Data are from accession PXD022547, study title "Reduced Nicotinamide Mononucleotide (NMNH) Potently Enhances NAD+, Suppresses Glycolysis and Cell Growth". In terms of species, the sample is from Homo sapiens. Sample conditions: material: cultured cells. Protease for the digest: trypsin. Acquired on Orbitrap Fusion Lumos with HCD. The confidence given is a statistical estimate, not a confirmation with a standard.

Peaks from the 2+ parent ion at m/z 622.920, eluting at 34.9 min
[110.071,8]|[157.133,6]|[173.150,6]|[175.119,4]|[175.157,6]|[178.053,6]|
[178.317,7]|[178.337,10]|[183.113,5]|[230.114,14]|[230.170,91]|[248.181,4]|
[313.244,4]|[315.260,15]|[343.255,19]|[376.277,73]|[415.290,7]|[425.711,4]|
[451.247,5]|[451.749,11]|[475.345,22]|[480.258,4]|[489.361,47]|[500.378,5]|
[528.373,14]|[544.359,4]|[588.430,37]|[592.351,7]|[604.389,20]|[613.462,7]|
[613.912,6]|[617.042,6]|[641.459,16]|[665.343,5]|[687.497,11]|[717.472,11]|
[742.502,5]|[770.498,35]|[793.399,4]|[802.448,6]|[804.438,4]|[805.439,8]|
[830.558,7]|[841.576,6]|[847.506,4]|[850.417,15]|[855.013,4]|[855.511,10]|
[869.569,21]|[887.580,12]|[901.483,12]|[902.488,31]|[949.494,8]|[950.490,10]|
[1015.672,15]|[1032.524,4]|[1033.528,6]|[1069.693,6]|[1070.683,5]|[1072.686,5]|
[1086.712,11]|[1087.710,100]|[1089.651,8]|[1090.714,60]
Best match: K(tmt)GLIEVK(tmt)
Reliability: low
Other candidates: (tmt)-KGLIEVK(tmt) (very low)
Taxon: Homo sapiens | Precursor neutral mass: 1243.825 Da
Labelled peaks, taking the likeliest candidate: 376.28 [y1], 475.35 [y2], 604.39 [y3], 717.47 [y4], 830.56 [y5], 887.58 [y6], 415.29 [b2], 528.37 [b3], 641.46 [b4], 770.50 [b5], 869.57 [b6], 500.38 [a3], 613.46 [a4], 742.50 [a5], 841.58 [a6], 613.91 [p-H2O^2], 230.17 [whole tag]